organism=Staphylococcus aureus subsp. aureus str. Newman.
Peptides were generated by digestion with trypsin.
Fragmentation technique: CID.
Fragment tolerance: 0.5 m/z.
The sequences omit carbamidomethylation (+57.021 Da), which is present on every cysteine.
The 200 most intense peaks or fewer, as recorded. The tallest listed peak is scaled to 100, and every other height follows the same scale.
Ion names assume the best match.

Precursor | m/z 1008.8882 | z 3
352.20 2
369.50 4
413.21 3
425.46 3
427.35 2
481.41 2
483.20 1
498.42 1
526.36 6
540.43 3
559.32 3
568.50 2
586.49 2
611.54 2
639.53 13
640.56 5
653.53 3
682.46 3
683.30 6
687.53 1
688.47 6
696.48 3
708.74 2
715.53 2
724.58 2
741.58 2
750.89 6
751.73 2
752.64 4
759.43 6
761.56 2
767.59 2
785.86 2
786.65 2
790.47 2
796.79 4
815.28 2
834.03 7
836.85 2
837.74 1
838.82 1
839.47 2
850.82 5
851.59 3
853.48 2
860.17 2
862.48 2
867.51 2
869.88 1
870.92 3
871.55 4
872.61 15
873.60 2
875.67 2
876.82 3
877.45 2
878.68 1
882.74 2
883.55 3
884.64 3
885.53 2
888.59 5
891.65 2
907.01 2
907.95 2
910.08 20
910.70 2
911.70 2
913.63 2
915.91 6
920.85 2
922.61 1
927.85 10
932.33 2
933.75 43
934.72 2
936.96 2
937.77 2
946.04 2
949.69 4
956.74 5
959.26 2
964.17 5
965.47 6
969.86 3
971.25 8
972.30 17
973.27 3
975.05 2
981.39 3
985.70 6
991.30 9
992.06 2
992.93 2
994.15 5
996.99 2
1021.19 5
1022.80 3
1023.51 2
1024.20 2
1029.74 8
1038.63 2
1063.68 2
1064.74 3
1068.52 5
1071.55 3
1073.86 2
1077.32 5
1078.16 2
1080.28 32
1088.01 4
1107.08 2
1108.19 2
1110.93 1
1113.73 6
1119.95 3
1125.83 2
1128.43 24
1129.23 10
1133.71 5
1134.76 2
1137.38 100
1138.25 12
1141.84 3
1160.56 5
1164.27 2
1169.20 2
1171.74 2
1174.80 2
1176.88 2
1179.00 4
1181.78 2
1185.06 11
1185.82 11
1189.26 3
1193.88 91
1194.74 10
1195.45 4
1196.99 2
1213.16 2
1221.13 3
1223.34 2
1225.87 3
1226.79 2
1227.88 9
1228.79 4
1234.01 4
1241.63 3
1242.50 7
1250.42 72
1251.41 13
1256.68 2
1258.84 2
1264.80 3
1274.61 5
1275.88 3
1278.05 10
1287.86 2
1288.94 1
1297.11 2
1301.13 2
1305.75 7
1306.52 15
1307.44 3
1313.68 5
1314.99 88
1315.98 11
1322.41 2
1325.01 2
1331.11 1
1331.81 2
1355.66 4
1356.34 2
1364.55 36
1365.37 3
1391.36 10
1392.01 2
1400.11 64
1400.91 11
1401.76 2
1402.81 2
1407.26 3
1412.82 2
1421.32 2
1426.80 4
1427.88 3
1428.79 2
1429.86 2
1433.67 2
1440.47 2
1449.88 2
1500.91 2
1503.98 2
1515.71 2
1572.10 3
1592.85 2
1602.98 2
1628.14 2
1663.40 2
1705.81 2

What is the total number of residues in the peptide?
Number of residues: 26.

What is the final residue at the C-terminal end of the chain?
The residue is arginine (R).

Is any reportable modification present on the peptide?
Yes. On the peptide: a heavy SILAC label on K16 and a heavy SILAC label on R26.

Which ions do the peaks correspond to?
{"559.32": "y(4)", "688.47": "y(5)", "759.43": "y(6)", "872.61": "y(7)", "985.70": "y(8)", "1113.73": "y(9)", "1227.88": "y(10)", "1500.91": "y(12)", "972.30": "y(16)(2+)", "1029.74": "y(17)(2+)", "1080.28": "y(18)(2+)", "1137.38": "y(19)(2+)", "1193.88": "y(20)(2+)", "1250.42": "y(21)(2+)", "1314.99": "y(22)(2+)", "1364.55": "y(23)(2+)", "910.08": "y(23)(3+)", "1400.11": "y(24)(2+)", "933.75": "y(24)(3+)", "971.25": "y(25)(3+)", "526.36": "b(5)", "639.53": "b(6)", "927.85": "y(24)-H2O(3+) or y(24)-NH3(3+)", "1128.43": "y(19)-H2O(2+) or y(19)-NH3(2+)", "1185.06": "y(20)-H2O(2+) or y(20)-NH3(2+)", "640.56": "b(6) iso1", "873.60": "y(7) iso1", "1228.79": "y(10) iso1"}

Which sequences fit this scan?
* LIAVEILNTDLEEAHK(+8)NQILAEFLNR(+10) [very strong]

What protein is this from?
Glycosyl transferase group 2 family protein (NWMN_0192, A0A0H3KA99), residues 227 to 252.

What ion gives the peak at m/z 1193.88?
At m/z 1193.88 the ion is y(20)(2+), which denotes the last 20 residues (LNTDLEEAHKNQILAEFLNR), charge 2+.

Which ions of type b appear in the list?
b5 and b6.